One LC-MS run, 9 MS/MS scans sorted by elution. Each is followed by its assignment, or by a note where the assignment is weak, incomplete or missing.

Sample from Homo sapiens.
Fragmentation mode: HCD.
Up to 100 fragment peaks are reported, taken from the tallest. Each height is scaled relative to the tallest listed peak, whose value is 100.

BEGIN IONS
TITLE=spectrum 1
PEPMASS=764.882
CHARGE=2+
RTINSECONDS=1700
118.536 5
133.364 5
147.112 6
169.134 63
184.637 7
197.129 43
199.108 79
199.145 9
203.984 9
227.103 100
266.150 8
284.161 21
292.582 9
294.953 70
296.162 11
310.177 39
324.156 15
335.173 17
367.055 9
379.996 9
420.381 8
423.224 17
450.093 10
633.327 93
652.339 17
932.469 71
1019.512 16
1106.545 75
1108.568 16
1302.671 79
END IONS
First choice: PEPVSSPTTPPEYK [almost certain]
Marked peaks: 147.112 y1; 169.134 internal PV-CO; 197.129 internal PV; 199.108 a2; 227.103 b2; 266.150 internal PVS-H2O; 284.161 internal PVS; 296.162 a3; 310.177 y2; 324.156 b3; 423.224 b4; 633.327 y5; 932.469 y8; 1019.512 y9; 1106.545 y10; 1302.671 y12

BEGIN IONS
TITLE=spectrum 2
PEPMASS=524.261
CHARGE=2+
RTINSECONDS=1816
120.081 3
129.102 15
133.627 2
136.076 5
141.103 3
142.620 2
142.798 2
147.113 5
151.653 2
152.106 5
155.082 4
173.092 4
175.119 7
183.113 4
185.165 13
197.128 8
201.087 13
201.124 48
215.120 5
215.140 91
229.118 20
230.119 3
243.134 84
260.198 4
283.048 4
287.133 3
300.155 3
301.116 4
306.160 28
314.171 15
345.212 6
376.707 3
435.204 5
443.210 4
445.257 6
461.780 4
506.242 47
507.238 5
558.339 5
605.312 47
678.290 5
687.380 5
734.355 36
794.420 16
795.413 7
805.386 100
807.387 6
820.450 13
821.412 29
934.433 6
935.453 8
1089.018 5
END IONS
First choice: LEAEVAEMR [almost certain]
Marked peaks: 173.092 internal EA-CO; 175.119 y1; 201.087 internal EA; 201.124 internal EV-CO; 215.140 a2; 229.118 internal EV; 243.134 b2; 300.155 internal AEV; 306.160 y2; 314.171 b3; 435.204 y3; 443.210 b4; 506.242 y4; 605.312 y5; 734.355 y6; 805.386 y7; 934.433 y8

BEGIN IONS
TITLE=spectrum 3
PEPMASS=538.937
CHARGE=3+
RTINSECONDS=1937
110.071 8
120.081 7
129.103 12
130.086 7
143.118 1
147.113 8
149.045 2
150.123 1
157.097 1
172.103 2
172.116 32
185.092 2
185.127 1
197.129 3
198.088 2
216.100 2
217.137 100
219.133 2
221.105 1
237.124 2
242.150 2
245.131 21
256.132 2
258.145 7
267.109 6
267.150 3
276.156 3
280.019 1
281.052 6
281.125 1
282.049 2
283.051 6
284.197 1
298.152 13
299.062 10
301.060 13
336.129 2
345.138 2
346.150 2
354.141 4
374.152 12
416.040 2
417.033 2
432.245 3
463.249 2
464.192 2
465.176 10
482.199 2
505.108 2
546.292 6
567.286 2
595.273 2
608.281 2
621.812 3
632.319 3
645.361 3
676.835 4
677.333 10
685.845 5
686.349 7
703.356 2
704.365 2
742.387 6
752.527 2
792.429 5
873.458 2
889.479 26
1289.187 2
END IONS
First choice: MLQSEHPFVNGVEK [almost certain]
Marked peaks: 110.071 immonium H; 120.081 immonium F; 129.103 y1-H2O; 130.086 y1-NH3; 147.113 y1; 157.097 internal GV; 198.088 internal QS-H2O; 216.100 internal QS; 217.137 a2; 242.150 internal LQ; 245.131 b2; 258.145 y2-H2O; 267.109 internal EH; 276.156 y2; 336.129 internal SEH-H2O; 354.141 internal SEH; 432.245 y4; 482.199 internal QSEH; 546.292 y5; 621.812 y11++; 645.361 y6; 676.835 y12-H2O++; 677.333 y12-NH3++; 685.845 y12++; 686.349 y12++ isotope; 742.387 y13++; 792.429 y7; 889.479 y8

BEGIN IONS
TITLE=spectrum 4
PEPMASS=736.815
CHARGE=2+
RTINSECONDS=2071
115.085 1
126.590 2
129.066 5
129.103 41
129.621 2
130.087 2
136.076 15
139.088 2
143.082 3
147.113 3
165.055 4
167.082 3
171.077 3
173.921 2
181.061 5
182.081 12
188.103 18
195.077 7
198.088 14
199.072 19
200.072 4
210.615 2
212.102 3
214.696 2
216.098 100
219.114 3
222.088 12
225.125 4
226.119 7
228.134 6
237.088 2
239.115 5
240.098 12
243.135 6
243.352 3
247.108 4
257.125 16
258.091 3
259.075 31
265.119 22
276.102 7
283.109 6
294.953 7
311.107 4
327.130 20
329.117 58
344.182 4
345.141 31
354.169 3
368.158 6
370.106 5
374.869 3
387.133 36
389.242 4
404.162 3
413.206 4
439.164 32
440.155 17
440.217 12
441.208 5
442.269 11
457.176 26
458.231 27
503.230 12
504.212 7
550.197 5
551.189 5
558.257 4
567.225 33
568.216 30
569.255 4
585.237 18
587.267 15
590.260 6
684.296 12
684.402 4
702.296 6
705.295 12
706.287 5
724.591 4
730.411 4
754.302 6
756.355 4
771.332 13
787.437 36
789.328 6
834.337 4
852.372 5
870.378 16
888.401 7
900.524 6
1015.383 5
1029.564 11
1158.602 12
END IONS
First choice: NTELEDSVQQM[Oxidation]Y [almost certain]
Marked peaks: 136.076 immonium Y; 182.081 y1; 188.103 a2; 198.088 b2-H2O; 199.072 b2-NH3; 216.098 b2; 225.125 internal EL-H2O; 228.134 internal VQ; 243.135 internal EL; 257.125 internal QQ; 265.119 y2-CH4SO; 276.102 internal QM[Oxidation]; 311.107 y2-H2O; 327.130 b3-H2O; 329.117 y2; 344.182 internal TEL; 345.141 b3; 404.162 internal QQM[Oxidation]; 439.164 y3-H2O; 440.217 b4-H2O; 457.176 y3; 503.230 internal VQQM[Oxidation]; 567.225 y4-H2O; 569.255 b5-H2O; 585.237 y4; 587.267 b5; 702.296 b6; 754.302 y6-NH3; 771.332 y6; 789.328 b7; 870.378 b8-H2O; 888.401 b8

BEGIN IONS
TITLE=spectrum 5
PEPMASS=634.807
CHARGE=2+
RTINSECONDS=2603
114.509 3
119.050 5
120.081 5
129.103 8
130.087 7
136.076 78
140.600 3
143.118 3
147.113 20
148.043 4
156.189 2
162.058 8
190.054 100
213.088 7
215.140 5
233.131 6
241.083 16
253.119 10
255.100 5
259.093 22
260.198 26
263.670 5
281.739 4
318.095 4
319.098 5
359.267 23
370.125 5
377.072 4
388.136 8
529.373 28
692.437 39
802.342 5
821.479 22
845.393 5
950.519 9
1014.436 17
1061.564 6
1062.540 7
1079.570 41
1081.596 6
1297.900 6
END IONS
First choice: [Acetyl]-M[Oxidation]EEEYGLVLK [almost certain]
Marked peaks: 129.103 y1-H2O; 130.087 y1-NH3; 136.076 immonium Y; 147.113 y1; 162.058 a1; 190.054 b1; 241.083 internal EE-H2O; 255.100 b2-CH4SO; 259.093 internal EE; 260.198 y2; 319.098 b2; 359.267 y3; 370.125 internal EEE-H2O; 388.136 internal EEE; 529.373 y5; 692.437 y6; 821.479 y7; 950.519 y8; 1061.564 y9-H2O; 1062.540 y9-NH3; 1079.570 y9

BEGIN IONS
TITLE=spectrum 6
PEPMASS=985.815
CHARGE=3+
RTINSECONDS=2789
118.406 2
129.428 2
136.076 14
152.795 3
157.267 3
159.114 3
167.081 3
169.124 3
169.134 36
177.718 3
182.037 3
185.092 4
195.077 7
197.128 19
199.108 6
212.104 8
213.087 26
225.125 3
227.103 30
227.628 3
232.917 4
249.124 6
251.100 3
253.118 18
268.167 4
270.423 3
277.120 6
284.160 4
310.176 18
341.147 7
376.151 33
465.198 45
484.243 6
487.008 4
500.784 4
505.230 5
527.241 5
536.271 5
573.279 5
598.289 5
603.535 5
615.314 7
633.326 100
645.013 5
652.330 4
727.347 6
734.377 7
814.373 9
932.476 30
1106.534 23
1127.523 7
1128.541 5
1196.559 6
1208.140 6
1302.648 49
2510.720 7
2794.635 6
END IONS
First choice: SEPVASGWELASVNPEPVSSPTTPPEYK [highly likely]
Marked peaks: 136.076 immonium Y; 167.081 internal SP-H2O; 169.134 internal PV-CO; 185.092 internal SP; 197.128 internal PV; 199.108 internal PT; 212.104 internal NP; 227.103 internal EP; 268.167 internal PVA; 284.160 internal PVS; 310.176 y2; 341.147 internal NPE; 484.243 b5; 536.271 y4; 615.314 y5-H2O; 633.326 y5; 734.377 y6; 814.373 b8; 932.476 y8; 1106.534 y10; 1127.523 b11; 1196.559 b12-H2O; 1302.648 y12

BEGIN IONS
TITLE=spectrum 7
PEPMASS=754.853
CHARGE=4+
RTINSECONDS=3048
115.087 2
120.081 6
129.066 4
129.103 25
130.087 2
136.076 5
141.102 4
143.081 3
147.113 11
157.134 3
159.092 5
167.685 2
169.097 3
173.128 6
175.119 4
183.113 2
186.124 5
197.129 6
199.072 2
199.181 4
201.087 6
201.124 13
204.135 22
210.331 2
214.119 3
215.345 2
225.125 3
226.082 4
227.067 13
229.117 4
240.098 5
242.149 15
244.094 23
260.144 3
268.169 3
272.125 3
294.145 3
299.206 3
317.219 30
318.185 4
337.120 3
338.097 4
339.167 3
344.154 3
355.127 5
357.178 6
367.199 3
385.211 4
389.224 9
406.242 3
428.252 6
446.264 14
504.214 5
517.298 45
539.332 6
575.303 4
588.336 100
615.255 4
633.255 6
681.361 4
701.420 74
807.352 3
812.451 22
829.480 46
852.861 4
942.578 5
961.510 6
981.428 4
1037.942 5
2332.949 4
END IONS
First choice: MKEDEPW[Oxidation]YDHQDLQQDLQLAAELGK [more likely than not] or MKEDEPWYDH[Oxidation]QDLQQDLQLAAELGK [less likely] or MKEDEP[Oxidation]WYDHQDLQQDLQLAAELGK [less likely]
Marked peaks, taking the likeliest candidate: 115.087 internal AA-CO; 129.103 y1-H2O; 130.087 y1-NH3; 136.076 immonium Y; 143.081 internal AA; 147.113 y1; 159.092 immonium W; 186.124 y2-H2O; 201.087 internal AE; 201.124 internal DL-CO; 204.135 y2; 229.117 internal DL; 242.149 internal LQ; 244.094 b4-NH3++; 260.144 b2; 272.125 internal AAE; 317.219 y3; 357.178 internal QDL; 385.211 internal LAAE; 406.242 y8-H2O++; 428.252 y4-H2O; 446.264 y4; 504.214 b4; 517.298 y5; 588.336 y6; 633.255 b5; 701.420 y7; 812.451 y8-NH3; 829.480 y8

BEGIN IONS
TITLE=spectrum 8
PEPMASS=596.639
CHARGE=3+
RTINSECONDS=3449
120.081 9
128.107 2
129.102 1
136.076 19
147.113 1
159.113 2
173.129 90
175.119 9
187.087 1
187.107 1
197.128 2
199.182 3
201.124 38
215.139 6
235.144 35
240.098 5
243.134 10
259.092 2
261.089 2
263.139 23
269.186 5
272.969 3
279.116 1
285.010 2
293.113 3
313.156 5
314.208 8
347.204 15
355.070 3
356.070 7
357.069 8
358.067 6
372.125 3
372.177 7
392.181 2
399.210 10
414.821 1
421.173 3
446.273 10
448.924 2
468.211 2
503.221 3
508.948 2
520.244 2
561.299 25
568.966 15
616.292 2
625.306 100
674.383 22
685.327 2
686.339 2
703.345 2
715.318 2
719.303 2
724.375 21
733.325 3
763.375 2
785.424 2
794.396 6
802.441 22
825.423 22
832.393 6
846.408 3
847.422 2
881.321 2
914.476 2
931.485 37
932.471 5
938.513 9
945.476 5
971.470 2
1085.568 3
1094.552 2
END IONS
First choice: SLLEEMFLTVPESHR [almost certain]
Marked peaks: 120.081 immonium F; 173.129 a2; 175.119 y1; 197.128 internal VP; 201.124 b2; 215.139 internal LT; 243.134 internal LE; 259.092 internal EE; 261.089 internal EM; 279.116 internal MF; 313.156 y5++; 314.208 b3; 372.177 internal LEE; 399.210 y3; 503.221 internal LEEM; 625.306 y5; 685.327 b6-H2O; 724.375 y6; 794.396 y13++; 825.423 y7; 832.393 b7-H2O; 938.513 y8; 945.476 b8-H2O; 1085.568 y9

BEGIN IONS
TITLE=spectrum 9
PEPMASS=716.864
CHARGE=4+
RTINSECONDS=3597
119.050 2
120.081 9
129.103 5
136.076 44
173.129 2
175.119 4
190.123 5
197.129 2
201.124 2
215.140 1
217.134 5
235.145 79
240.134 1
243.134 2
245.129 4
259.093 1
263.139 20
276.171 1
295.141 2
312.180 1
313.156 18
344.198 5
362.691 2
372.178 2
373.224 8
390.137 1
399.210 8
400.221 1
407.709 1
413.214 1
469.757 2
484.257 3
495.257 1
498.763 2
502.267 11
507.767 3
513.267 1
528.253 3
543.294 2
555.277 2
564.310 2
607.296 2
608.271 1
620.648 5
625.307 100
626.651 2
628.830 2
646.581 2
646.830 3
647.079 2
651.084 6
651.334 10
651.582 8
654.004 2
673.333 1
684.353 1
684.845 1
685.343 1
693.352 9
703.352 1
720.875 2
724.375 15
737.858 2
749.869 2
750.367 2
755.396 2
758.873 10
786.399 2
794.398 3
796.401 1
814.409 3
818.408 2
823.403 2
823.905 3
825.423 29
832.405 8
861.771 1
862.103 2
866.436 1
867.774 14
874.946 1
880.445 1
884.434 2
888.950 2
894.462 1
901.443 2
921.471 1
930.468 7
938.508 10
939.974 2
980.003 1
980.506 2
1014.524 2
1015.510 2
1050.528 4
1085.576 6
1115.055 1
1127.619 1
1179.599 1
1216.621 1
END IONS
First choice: YVPFKEPSQSLLEEMFLTVPESHR with an M+1 precursor [highly likely]
Marked peaks: 120.081 immonium F; 136.076 immonium Y; 173.129 internal SL-CO; 175.119 y1; 197.129 internal VP; 201.124 internal SL; 215.140 internal LT; 235.145 a2; 243.134 internal LE; 245.129 b2-H2O; 259.093 internal EE; 263.139 b2; 276.171 internal FK; 312.180 y2; 313.156 y5++; 344.198 internal VPF; 362.691 y6++; 372.178 internal LEE; 373.224 internal PFK; 390.137 internal EEM; 399.210 y3; 413.214 y7++; 469.757 y8++; 502.267 internal PFKE; 513.267 internal PSQSL; 528.253 y4; 543.294 y9++; 607.296 y5-H2O; 625.307 y5; 651.084 y22++++; 651.334 y22++++ isotope; 651.582 y22++++ 2nd isotope; 673.333 y11++; 724.375 y6; 737.858 y12++; 786.399 y20+++; 794.398 y13++; 825.423 y7; 867.774 y22+++; 894.462 y15++; 930.468 b8-H2O; 938.508 y8; 1050.528 y18++; 1085.576 y9; 1115.055 y19++; 1216.621 y10